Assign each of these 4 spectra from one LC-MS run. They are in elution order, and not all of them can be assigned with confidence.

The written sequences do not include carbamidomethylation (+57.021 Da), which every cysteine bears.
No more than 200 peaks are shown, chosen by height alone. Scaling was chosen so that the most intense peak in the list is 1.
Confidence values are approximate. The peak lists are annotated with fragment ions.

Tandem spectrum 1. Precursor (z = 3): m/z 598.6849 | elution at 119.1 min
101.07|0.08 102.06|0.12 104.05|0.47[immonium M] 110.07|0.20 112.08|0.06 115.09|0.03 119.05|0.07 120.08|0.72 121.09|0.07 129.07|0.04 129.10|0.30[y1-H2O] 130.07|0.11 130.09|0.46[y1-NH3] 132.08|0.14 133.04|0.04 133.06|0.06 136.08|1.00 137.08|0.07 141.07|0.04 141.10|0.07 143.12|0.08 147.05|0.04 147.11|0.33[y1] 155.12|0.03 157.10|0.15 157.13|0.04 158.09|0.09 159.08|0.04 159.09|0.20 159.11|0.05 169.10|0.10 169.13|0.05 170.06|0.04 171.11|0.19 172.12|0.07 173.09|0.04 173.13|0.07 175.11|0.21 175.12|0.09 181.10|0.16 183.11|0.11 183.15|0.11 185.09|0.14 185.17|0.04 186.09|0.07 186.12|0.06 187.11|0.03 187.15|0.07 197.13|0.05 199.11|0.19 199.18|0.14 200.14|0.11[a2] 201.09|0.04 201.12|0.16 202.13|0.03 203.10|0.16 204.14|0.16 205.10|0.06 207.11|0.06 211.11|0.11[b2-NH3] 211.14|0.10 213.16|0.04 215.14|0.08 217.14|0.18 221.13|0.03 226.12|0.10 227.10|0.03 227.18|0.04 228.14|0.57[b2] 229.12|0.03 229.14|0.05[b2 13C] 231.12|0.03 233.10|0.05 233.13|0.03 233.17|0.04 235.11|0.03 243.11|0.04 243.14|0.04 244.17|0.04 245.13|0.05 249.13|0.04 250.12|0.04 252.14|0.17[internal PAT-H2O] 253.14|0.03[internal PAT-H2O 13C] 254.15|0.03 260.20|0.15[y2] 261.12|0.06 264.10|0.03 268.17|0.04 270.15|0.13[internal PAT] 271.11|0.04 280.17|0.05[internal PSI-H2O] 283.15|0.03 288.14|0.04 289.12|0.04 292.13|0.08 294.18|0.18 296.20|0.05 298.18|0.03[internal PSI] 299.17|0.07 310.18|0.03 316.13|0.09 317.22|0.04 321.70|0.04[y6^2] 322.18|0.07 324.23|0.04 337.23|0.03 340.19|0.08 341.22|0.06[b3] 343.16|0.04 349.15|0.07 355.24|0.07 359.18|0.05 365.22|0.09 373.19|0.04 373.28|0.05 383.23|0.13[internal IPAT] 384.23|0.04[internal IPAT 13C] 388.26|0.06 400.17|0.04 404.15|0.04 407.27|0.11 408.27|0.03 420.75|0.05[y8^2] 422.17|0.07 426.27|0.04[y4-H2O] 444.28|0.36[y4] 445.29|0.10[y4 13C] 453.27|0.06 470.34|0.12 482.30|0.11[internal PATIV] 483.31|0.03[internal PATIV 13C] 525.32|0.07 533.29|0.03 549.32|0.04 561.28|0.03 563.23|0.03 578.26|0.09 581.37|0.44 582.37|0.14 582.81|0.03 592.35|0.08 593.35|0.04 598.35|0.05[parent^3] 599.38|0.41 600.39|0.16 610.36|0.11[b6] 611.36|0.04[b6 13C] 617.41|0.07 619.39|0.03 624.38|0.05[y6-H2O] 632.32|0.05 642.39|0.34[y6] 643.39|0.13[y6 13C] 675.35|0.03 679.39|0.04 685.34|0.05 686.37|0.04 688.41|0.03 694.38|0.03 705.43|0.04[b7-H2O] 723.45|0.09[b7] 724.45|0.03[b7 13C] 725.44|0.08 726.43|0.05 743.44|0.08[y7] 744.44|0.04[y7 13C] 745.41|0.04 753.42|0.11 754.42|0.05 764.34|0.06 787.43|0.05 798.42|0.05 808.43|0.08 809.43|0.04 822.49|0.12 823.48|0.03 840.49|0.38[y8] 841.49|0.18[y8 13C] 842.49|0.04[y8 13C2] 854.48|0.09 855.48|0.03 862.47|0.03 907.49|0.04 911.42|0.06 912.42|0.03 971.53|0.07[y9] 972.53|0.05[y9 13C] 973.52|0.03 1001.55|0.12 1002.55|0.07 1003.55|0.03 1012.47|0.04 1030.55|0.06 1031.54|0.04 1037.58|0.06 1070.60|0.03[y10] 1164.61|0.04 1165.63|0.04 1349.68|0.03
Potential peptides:
1. LNIPATIVMPTPTPSIK selected as M+1 (prob. 0.99)
Modifications: none; Matched intensity: 30%; Order taken from the database: L1-N2, P4-T6, P12-T13, P14-S15

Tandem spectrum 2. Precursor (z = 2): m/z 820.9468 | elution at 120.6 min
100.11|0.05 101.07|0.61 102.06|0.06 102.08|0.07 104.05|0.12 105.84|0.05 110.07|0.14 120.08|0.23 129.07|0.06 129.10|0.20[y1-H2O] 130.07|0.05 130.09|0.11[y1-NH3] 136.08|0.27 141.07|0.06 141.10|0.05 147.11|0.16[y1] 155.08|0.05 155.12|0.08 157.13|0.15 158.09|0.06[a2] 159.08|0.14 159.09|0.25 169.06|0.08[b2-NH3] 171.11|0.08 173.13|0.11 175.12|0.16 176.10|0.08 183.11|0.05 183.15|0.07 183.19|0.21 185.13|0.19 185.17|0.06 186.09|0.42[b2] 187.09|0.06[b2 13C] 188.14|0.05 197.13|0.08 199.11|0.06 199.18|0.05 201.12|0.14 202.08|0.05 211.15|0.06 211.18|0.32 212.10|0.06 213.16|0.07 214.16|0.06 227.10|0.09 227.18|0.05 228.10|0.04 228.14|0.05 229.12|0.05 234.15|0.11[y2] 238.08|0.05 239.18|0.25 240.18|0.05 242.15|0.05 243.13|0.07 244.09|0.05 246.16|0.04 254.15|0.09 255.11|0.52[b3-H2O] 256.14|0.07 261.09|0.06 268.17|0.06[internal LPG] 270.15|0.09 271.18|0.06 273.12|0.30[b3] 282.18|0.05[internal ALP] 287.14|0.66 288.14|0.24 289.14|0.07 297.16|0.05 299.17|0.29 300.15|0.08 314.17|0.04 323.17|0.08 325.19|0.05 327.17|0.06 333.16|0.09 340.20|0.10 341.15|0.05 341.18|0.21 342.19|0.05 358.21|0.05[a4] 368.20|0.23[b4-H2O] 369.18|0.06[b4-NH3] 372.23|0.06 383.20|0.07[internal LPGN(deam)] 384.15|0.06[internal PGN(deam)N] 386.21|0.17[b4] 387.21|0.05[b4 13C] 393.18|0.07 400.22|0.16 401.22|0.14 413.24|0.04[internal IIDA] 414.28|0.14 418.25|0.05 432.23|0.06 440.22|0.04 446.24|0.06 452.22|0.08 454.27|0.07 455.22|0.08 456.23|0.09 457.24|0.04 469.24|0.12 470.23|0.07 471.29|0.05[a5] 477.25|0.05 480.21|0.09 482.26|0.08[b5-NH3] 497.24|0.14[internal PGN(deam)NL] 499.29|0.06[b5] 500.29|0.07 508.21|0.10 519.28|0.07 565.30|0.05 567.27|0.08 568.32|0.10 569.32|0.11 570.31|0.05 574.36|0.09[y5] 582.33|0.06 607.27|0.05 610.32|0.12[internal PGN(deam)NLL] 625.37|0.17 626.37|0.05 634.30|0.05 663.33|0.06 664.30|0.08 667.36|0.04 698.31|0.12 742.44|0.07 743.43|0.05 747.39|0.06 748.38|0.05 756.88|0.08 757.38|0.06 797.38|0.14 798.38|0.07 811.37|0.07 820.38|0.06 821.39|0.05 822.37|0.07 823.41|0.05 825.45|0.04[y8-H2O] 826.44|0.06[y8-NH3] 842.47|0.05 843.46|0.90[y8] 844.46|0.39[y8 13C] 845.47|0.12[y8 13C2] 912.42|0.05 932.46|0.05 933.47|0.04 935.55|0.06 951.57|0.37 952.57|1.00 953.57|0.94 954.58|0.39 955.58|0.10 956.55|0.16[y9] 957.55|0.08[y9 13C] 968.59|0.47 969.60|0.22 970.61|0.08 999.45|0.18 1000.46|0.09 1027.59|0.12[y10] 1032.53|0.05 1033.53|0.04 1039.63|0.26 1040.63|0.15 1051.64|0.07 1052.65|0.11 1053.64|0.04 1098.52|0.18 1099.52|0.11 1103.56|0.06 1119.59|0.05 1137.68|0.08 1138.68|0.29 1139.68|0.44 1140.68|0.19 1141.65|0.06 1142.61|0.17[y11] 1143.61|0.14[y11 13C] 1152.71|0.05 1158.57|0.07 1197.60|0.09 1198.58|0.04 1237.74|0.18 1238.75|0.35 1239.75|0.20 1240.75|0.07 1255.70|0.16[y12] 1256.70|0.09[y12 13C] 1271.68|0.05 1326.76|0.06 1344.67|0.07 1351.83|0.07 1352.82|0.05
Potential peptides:
1. ANSIIDALPGN(deam)NLLSK (prob. 0.90)
2. ANSIIDALPGNN(deam)LLSK (prob. 0.05)
The fragments leave the site open.
Modifications: deamidation on N11; Matched intensity: 23%; Order taken from the database: A1-N2, P9-N11, N12-L14

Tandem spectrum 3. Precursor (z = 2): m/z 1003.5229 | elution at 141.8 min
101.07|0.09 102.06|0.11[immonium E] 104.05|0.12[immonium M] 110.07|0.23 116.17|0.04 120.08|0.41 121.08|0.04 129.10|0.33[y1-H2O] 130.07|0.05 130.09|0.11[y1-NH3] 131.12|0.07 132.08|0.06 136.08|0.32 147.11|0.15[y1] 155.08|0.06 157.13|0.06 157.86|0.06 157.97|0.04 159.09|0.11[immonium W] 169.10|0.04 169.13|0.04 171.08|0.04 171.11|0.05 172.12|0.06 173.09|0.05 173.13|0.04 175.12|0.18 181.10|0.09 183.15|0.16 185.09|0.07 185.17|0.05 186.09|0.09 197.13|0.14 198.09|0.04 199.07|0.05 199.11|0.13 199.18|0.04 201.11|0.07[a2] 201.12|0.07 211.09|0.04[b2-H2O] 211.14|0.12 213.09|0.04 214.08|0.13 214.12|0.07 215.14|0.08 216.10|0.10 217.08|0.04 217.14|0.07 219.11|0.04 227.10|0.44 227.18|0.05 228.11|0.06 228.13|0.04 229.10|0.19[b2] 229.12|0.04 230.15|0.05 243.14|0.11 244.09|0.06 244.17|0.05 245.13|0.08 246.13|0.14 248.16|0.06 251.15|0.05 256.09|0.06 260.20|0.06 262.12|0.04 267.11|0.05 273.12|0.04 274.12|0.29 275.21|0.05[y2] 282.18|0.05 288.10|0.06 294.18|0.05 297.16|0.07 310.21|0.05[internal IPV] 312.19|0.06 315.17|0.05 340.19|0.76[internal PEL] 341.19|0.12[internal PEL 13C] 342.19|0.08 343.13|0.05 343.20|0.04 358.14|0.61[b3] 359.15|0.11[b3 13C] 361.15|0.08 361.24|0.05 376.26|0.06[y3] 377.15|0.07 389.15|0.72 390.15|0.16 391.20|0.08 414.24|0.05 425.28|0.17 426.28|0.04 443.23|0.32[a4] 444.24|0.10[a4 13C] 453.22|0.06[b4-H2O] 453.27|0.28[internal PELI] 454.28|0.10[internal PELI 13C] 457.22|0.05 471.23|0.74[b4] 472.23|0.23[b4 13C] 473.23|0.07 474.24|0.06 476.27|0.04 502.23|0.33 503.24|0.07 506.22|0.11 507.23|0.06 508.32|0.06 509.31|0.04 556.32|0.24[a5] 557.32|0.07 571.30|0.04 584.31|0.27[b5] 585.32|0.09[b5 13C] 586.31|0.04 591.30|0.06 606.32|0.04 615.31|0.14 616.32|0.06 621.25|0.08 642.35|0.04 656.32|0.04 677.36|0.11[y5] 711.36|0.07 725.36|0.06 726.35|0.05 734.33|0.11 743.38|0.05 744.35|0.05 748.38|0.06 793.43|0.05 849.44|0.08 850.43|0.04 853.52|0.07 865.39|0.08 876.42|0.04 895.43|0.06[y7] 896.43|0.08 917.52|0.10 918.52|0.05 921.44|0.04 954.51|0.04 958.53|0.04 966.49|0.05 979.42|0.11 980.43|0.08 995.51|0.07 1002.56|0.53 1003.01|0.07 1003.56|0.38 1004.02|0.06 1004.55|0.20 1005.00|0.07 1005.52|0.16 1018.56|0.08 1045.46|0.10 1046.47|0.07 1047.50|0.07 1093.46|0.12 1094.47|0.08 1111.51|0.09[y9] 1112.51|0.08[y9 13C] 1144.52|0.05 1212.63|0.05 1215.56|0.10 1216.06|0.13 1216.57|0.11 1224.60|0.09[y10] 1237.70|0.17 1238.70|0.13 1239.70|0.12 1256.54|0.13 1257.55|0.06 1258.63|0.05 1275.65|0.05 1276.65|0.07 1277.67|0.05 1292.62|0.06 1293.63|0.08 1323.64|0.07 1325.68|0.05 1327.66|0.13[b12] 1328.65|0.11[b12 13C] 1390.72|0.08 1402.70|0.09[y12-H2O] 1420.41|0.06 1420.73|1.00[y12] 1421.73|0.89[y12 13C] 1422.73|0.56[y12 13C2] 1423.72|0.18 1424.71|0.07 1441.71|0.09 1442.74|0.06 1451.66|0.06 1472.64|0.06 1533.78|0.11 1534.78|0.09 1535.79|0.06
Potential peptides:
1. MPELIPVLSESMWDTKK selected as M+2 (prob. 0.99)
Modifications: none; Matched intensity: 37%; Order taken from the database: M1-P2, P6-V7, S9-E10, S11-M12, W13-D14

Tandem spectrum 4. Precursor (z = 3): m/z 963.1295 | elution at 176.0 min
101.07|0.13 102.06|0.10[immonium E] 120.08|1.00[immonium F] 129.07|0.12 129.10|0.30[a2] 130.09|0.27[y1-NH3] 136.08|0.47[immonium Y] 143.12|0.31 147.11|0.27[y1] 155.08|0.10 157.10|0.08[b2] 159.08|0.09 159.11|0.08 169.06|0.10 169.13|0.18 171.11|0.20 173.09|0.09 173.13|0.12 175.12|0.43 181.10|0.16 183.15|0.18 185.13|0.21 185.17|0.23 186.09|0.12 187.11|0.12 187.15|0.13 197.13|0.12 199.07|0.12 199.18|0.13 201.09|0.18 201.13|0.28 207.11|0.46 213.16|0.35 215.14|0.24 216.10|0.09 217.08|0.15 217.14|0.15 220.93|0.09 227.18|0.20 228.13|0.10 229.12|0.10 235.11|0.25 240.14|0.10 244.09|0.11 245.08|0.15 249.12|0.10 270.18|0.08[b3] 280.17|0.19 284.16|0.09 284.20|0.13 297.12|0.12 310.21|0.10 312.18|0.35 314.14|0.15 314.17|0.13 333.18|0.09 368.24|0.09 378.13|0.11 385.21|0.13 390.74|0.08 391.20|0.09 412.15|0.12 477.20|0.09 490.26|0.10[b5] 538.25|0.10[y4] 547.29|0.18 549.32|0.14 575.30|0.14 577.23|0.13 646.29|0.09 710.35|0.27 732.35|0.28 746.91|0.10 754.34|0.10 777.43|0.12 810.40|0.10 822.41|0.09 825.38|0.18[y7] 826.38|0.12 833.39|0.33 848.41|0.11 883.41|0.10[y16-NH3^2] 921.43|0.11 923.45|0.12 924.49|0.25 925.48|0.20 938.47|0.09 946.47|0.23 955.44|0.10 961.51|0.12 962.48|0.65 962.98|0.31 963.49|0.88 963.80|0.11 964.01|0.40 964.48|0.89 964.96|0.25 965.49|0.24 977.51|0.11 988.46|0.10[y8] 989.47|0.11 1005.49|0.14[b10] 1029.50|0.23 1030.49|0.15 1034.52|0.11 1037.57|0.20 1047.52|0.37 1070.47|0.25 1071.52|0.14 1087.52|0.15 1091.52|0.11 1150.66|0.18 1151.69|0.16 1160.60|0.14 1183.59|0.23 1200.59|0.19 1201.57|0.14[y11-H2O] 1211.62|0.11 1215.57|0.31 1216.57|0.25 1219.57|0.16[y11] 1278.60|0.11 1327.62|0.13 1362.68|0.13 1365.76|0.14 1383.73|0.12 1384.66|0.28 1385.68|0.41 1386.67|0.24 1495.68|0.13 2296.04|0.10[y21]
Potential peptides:
1. GVLGYTEDAVVSTDFLGSSYSSIFDEK selected as M+1 (prob. 0.60)

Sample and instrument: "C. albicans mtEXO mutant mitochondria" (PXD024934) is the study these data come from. Sample from Candida albicans. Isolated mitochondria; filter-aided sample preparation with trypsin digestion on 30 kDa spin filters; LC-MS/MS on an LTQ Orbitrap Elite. Recorded for this sample: material: isolated mitochondria; extract: FASP trypsin digest. Enzyme: trypsin. Setup: LTQ Orbitrap Elite, HCD.